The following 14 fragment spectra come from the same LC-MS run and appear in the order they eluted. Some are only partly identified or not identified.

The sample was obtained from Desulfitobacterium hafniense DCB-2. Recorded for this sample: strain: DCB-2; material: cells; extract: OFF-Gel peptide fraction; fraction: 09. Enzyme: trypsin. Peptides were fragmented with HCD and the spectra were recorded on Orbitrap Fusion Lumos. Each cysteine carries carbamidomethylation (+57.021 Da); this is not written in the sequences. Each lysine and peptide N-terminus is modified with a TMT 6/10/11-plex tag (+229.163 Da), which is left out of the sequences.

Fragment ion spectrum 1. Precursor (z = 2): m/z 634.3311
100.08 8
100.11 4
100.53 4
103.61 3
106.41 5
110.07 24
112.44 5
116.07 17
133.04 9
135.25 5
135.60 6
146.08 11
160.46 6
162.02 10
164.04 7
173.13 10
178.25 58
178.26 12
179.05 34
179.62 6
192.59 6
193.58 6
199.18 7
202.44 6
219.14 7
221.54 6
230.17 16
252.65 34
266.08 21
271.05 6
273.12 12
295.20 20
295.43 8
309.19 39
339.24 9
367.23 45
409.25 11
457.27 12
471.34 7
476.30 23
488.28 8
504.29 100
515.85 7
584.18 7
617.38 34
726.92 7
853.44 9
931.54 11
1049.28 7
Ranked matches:
- HHIISNASC - possible
- HHILSNASC - possible
Identified fragments, taking the likeliest candidate:
110.07 → Imm-H
133.04 → Imm-C(cam)
179.05 → y1
230.17 → tag ion
266.08 → y2
273.12 → internal SNA
339.24 → a1
367.23 → b1
409.25 → b5++
457.27 → b6-H2O++
476.30 → a2
504.29 → b2
617.38 → b3
931.54 → b6

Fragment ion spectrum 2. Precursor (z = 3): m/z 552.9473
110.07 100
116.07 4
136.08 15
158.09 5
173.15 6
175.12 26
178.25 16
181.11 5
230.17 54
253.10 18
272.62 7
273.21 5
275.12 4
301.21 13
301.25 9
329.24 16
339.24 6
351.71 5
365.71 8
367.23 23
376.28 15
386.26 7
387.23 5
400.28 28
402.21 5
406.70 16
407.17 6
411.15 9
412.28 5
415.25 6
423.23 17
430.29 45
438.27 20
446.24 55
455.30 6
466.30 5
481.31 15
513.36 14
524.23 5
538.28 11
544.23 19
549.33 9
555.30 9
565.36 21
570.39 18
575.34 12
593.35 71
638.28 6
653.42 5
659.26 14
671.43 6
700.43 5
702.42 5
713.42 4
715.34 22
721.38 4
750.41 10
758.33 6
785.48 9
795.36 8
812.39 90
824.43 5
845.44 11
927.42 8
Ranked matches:
- VTYHDPCH[Oxidation]LNR - likely
Identified fragments:
110.07 → Imm-H
136.08 → Imm-Y
158.09 → y1-NH3
175.12 → y1
230.17 → tag ion
253.10 → internal HD
301.25 → a1
329.24 → b1
365.71 → b4++
406.70 → y6++
411.15 → internal PCH[Oxidation]
412.28 → b2-H2O
423.23 → b5++
430.29 → b2
524.23 → y8-NH3++
538.28 → y4-NH3
555.30 → y4
565.36 → a3
575.34 → b3-H2O
593.35 → b3
638.28 → internal PCH[Oxidation]LN
715.34 → y5
795.36 → y6-NH3
812.39 → y6
845.44 → b5
927.42 → y7

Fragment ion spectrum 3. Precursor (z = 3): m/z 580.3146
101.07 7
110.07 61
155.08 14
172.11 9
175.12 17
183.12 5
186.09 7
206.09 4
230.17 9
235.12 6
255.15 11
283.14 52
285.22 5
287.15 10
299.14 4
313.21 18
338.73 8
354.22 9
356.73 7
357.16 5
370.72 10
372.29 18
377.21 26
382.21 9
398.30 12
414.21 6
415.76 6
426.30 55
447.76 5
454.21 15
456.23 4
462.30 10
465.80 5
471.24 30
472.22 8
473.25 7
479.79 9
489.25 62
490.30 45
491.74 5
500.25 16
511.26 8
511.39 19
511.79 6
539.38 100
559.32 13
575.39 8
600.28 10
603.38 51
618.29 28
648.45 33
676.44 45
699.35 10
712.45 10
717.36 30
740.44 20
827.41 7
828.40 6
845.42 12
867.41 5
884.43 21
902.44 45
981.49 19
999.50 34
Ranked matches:
- M[Oxidation]IIHPGQVEP[Oxidation]SNR - likely
Identified fragments:
101.07 → Imm-Q
110.07 → Imm-H
155.08 → internal PG
175.12 → y1
186.09 → internal GQ
230.17 → tag ion
235.12 → internal HP
283.14 → internal PGQ
370.72 → b4++
377.21 → b1
382.21 → internal PGQV
414.21 → y7-H2O++
426.30 → b2-CH4SO
447.76 → b6++
462.30 → a2
471.24 → y4-H2O
472.22 → y4-NH3
489.25 → y4
490.30 → b2
491.74 → y9-NH3++
500.25 → y9++
511.26 → internal PGQVE
511.79 → b7++
539.38 → b3-CH4SO
575.39 → a3
600.28 → y5-H2O
603.38 → b3
618.29 → y5
676.44 → b4-CH4SO
699.35 → y6-H2O
712.45 → a4
717.36 → y6
740.44 → b4
827.41 → y7-H2O
845.42 → y7
884.43 → y8-H2O
902.44 → y8
981.49 → y9-H2O
999.50 → y9

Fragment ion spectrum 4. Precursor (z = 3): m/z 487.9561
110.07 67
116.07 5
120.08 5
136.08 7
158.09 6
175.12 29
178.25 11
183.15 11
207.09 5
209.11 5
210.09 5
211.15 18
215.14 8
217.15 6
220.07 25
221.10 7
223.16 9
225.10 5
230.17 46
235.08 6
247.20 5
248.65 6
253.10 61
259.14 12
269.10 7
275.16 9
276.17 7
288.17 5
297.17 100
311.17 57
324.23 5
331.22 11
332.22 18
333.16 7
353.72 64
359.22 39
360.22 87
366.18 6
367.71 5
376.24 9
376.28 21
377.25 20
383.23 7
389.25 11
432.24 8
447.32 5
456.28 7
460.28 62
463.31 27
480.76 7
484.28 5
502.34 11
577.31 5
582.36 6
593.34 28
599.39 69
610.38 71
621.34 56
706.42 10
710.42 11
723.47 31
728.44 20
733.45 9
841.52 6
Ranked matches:
- H[Oxidation]THIEPLITR - likely
Identified fragments:
110.07 → Imm-H
158.09 → y1-NH3
175.12 → y1
230.17 → tag ion
259.14 → y2-NH3
276.17 → y2
311.17 → b3++
324.23 → internal PLI
367.71 → b4++
383.23 → b1
389.25 → y3
432.24 → b5++
456.28 → a2
480.76 → b6++
484.28 → b2
502.34 → y4
582.36 → y5-NH3
593.34 → a3
599.39 → y5
621.34 → b3
710.42 → y6-H2O
728.44 → y6
841.52 → y7

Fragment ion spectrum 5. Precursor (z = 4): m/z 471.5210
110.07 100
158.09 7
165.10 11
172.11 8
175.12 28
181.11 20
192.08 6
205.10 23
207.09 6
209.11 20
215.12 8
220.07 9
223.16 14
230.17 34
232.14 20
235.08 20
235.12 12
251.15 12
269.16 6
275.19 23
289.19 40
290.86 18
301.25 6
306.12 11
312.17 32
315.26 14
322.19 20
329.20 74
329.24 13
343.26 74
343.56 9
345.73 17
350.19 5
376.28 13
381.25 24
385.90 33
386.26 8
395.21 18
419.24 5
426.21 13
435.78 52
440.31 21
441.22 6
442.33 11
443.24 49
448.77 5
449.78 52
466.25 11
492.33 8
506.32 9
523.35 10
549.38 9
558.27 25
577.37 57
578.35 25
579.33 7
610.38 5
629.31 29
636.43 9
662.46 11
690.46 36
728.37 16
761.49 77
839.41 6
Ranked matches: unidentified

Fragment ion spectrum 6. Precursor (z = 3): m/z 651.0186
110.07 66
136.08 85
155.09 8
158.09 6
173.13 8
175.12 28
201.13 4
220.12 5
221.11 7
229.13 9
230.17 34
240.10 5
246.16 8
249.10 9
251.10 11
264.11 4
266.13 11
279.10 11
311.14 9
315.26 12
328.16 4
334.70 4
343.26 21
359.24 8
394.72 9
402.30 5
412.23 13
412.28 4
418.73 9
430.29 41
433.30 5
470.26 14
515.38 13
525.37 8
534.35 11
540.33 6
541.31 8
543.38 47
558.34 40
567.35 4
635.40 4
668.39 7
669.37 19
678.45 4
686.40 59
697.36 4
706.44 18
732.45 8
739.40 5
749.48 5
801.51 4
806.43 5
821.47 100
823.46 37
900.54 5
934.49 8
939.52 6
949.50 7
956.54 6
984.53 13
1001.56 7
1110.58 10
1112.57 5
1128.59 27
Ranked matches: not identified

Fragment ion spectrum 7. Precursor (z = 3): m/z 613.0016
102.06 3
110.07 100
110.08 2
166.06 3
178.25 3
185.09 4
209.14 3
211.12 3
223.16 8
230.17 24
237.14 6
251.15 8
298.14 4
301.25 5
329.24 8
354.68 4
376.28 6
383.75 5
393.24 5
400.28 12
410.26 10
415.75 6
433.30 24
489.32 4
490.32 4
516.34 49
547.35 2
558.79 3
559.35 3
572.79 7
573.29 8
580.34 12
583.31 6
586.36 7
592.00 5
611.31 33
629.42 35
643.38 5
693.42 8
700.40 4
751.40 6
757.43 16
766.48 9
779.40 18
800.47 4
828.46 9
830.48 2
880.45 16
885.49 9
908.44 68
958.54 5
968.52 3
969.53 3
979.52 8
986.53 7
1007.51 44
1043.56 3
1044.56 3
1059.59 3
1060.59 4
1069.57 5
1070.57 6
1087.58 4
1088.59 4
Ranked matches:
- YW[Dioxidation]PAEVHLM[Oxidation]GK - probable
Elemental formula: C79[13C]8H131N17[15N]2O22S
Explained intensity: 75%
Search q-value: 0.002
Identified fragments:
102.06 → Imm-E
110.07 → Imm-H
209.14 → internal VH-CO
223.16 → internal HL-CO
230.17 → tag ion
237.14 → internal VH
251.15 → internal HL
298.14 → internal PAE
376.28 → y1
383.75 → y5-CH4SO++
393.24 → b1
415.75 → y5++
433.30 → y2
516.34 → y3-CH4SO
572.79 → b7++
573.29 → b7++ 13C
580.34 → y3
583.31 → a2
611.31 → b2
629.42 → y4-CH4SO
693.42 → y4
751.40 → a4
766.48 → y5-CH4SO
779.40 → b4
830.48 → y5
880.45 → a5
908.44 → b5
979.52 → a6
1007.51 → b6

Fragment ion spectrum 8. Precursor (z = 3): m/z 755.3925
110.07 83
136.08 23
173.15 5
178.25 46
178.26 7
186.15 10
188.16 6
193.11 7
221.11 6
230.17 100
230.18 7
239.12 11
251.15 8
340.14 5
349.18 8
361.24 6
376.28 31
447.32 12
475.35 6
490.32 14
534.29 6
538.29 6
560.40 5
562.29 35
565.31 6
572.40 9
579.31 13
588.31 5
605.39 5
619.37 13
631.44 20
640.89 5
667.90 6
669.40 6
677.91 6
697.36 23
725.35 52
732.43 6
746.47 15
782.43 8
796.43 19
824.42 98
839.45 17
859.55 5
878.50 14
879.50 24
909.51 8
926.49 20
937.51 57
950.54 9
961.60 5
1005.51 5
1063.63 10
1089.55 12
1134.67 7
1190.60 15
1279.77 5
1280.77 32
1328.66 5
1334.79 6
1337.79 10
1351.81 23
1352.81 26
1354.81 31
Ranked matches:
- NW[Dioxidation]YVIHTYSGYENK - probable
Elemental formula: C99[13C]8H152N22[15N]2O30
Explained intensity: 61%
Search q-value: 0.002
Identified fragments:
110.07 → Imm-H
136.08 → Imm-Y
221.11 → internal HT-H2O
230.17 → tag ion
239.12 → internal HT
251.15 → internal IH
376.28 → y1
490.32 → y2
534.29 → a2
562.29 → b2
579.31 → b7-H2O++
588.31 → b7++
619.37 → y3
697.36 → a3
725.35 → b3
782.43 → y4
796.43 → a4
824.42 → b4
839.45 → y5
909.51 → a5
926.49 → y6
937.51 → b5
1089.55 → y7
1190.60 → y8

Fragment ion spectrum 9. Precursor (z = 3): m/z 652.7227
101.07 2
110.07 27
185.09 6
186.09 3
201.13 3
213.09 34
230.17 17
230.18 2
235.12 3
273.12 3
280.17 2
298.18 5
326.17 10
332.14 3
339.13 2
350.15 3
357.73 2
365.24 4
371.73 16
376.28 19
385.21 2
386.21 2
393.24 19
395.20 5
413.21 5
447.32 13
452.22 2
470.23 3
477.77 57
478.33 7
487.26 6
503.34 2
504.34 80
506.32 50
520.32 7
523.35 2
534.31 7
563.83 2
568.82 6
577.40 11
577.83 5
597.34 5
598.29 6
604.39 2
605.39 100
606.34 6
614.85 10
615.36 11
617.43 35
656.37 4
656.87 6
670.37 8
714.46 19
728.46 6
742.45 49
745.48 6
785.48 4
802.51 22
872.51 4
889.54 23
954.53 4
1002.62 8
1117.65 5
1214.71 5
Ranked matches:
- YLVHPDLSGQIGAK - confident
Elemental formula: C84[13C]8H148N20[15N]2O24
Explained intensity: 90%
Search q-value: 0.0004
Identified fragments:
101.07 → Imm-Q
110.07 → Imm-H
185.09 → internal PD-CO
186.09 → internal GQ
201.13 → internal LS
213.09 → internal PD
230.17 → tag ion
235.12 → internal HP
273.12 → internal SGQ
326.17 → internal PDL
350.15 → internal HPD
365.24 → a1
371.73 → b4++
376.28 → y1
386.21 → internal LSGQ
393.24 → b1
413.21 → internal PDLS
447.32 → y2
470.23 → internal PDLSG
477.77 → b6++
478.33 → a2
504.34 → y3
506.32 → b2
534.31 → b7++
568.82 → b8-H2O++
577.40 → a3
577.83 → b8++
597.34 → b9-H2O++
598.29 → internal PDLSGQ
605.39 → b3
606.34 → b9++
617.43 → y4
670.37 → b10++
714.46 → a4
728.46 → y5-NH3
742.45 → b4
745.48 → y5
785.48 → y6-NH3
802.51 → y6
872.51 → y7-NH3
889.54 → y7
954.53 → b6
1002.62 → y8
1117.65 → y9
1214.71 → y10

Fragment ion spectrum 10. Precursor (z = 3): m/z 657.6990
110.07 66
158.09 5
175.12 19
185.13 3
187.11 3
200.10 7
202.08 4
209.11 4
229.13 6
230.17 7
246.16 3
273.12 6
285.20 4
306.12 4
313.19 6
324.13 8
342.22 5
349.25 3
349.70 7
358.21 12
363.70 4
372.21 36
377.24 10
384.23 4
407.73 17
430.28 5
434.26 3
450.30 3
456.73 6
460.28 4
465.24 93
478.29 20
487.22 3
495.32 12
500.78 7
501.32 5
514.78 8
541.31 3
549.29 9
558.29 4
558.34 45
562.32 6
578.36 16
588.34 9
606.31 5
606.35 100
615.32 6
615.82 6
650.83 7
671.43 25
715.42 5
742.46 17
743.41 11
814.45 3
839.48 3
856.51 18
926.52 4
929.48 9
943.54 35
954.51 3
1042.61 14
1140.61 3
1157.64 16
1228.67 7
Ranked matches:
- FTQHADVSNAIGAALAR - confident
Elemental formula: C83[13C]4H140N25[15N]O26
Explained intensity: 92%
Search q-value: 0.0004
Identified fragments:
110.07 → Imm-H
158.09 → y1-NH3
175.12 → y1
185.13 → internal AI
187.11 → internal VS
200.10 → internal GAA
202.08 → internal SN
209.11 → internal HA
229.13 → y2-NH3
230.17 → tag ion
246.16 → y2
273.12 → internal SNA
313.19 → internal AIGA
324.13 → internal HAD
342.22 → y3-NH3
349.25 → a1
363.70 → b4-NH3++
372.21 → b4++
377.24 → b1
407.73 → b5++
430.28 → y4
450.30 → a2
456.73 → b6-NH3++
460.28 → b2-H2O
465.24 → b6++
478.29 → b2
501.32 → y5
514.78 → b7++
541.31 → y6-NH3
549.29 → b8-H2O++
558.29 → b8++
558.34 → y6
578.36 → a3
588.34 → b3-H2O
606.31 → b9-H2O++
606.35 → b3
615.32 → b9++
615.82 → b9++ 13C
650.83 → b10++
671.43 → y7
715.42 → a4
742.46 → y8
743.41 → b4
814.45 → b5
839.48 → y9-NH3
856.51 → y9
926.52 → y10-NH3
929.48 → b6
943.54 → y10
1042.61 → y11
1140.61 → y12-NH3
1157.64 → y12
1228.67 → y13

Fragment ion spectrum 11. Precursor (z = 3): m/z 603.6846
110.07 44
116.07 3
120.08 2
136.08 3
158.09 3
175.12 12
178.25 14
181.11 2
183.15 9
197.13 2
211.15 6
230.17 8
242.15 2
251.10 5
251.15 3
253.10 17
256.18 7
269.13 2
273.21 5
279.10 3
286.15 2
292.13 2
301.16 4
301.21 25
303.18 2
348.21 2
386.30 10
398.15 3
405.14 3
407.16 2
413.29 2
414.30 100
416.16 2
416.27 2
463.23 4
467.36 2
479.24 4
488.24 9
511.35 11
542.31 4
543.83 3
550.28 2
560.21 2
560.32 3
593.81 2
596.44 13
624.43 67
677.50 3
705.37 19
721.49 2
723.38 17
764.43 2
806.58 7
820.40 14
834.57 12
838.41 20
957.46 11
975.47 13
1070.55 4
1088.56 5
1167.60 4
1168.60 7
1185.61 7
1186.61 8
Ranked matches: not identified

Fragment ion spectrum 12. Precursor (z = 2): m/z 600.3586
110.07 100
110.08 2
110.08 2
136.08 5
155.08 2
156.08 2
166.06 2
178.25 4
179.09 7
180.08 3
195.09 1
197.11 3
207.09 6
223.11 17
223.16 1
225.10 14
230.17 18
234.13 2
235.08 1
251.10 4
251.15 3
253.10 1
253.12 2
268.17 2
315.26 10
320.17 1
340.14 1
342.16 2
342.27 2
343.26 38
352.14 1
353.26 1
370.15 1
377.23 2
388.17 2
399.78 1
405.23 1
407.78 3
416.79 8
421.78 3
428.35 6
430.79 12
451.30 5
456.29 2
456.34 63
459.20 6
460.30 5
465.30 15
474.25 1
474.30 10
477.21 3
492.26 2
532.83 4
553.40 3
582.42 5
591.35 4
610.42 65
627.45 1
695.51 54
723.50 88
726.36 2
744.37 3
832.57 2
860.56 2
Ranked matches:
- LLPGLHSYA - confident
Elemental formula: C54[13C]4H91N12[15N]O14
Explained intensity: 90%
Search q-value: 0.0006
Identified fragments:
110.07 → Imm-H
136.08 → Imm-Y
155.08 → internal PG
197.11 → internal HS-CO
207.09 → internal HS-H2O
223.11 → internal SY-CO
223.16 → internal LH-CO
225.10 → internal HS
230.17 → tag ion
251.10 → internal SY
251.15 → internal LH
253.12 → y2
268.17 → internal LPG
315.26 → a1
343.26 → b1
370.15 → internal HSY-H2O
388.17 → internal HSY
405.23 → internal PGLH
421.78 → b6-H2O++
428.35 → a2
430.79 → b6++
456.34 → b2
459.20 → y4-H2O
465.30 → b7-H2O++
474.30 → b7++
477.21 → y4
492.26 → internal PGLHS
553.40 → b3
582.42 → a4
591.35 → precursor-H2O++
610.42 → b4
695.51 → a5
723.50 → b5
726.36 → y7-H2O
744.37 → y7
832.57 → a6
860.56 → b6

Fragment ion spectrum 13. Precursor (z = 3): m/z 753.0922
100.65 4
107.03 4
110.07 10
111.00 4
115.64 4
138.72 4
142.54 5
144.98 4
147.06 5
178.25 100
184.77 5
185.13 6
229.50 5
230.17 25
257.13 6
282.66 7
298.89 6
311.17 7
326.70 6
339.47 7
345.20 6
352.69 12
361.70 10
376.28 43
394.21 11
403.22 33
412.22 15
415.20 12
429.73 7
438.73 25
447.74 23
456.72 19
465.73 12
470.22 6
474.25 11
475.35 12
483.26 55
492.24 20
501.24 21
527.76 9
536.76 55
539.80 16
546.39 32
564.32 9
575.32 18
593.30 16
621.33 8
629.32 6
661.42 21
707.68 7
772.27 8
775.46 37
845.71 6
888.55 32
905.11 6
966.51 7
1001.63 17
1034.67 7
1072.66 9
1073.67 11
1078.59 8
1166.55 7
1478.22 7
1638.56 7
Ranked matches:
- CGAH[Oxidation]GTTAALALLNDAVK - likely
Identified fragments:
110.07 → Imm-H
230.17 → tag ion
376.28 → y1
415.20 → b6++
456.72 → b7-H2O++
465.73 → b7++
475.35 → y2
492.24 → b8-H2O++
501.24 → b8++
527.76 → b9-H2O++
536.76 → b9++
546.39 → y3
593.30 → b10++
661.42 → y4
775.46 → y5
888.55 → y6
1001.63 → y7
1072.66 → y8
1073.67 → y8 13C

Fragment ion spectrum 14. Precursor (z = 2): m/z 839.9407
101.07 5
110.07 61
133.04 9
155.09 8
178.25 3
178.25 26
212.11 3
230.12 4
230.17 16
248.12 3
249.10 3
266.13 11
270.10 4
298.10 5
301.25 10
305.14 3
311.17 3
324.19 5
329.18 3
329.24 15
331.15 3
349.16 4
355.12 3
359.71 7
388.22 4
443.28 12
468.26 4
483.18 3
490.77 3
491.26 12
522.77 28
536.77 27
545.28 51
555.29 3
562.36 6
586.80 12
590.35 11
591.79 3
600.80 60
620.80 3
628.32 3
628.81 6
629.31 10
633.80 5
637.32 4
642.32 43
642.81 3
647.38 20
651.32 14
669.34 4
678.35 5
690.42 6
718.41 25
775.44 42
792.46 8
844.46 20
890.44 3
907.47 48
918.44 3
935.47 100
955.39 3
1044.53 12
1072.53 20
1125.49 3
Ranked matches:
- VNFGAGCHQTVLF - confident
Elemental formula: C73[13C]4H116N19[15N]O20S
Explained intensity: 70%
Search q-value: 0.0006
Identified fragments:
101.07 → Imm-Q
110.07 → Imm-H
133.04 → Imm-C(cam)
212.11 → internal QT-H2O
230.12 → internal QT
230.17 → tag ion
266.13 → internal HQ
270.10 → internal CH-CO
298.10 → internal CH
301.25 → a1
311.17 → internal QTV-H2O
329.18 → internal QTV
329.24 → b1
355.12 → internal GCH
443.28 → b2
483.18 → internal GCHQ
536.77 → b8++
562.36 → a3
590.35 → b3
591.79 → b9-H2O++
600.80 → b9++
642.32 → b10-H2O++
642.81 → b10-NH3++
647.38 → b4
651.32 → b10++
690.42 → a5
718.41 → b5
775.44 → b6
907.47 → a7
918.44 → b7-NH3
935.47 → b7
1044.53 → a8
1072.53 → b8